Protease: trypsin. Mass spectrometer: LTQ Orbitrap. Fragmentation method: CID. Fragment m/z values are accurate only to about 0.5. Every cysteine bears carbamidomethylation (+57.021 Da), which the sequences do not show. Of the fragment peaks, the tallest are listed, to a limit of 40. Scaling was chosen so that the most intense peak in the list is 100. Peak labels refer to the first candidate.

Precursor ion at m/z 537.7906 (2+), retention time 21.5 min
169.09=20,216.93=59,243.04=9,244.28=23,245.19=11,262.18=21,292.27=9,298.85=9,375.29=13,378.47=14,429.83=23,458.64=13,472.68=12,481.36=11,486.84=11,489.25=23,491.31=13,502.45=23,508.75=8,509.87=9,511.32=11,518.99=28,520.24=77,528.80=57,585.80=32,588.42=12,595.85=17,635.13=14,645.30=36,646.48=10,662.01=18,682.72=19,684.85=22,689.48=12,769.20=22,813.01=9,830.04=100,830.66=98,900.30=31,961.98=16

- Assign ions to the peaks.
  * 262.18 = y2
* 375.29 = y3
* 489.25 = y4
* 588.42 = y5
* 645.30 = y6
* 830.66 = y8
* 481.36 = y9^2+
* 900.30 = b9
* 216.93 = a2
* 528.80 = p-H2O^2+
* 646.48 = y6 isotope

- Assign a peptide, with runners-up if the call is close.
  LMGQGVNLSR
Match confidence: almost certain

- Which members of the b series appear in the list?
  b9.

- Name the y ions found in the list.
  y2, y3, y4, y5, y6, y8 and y9.

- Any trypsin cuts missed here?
  No.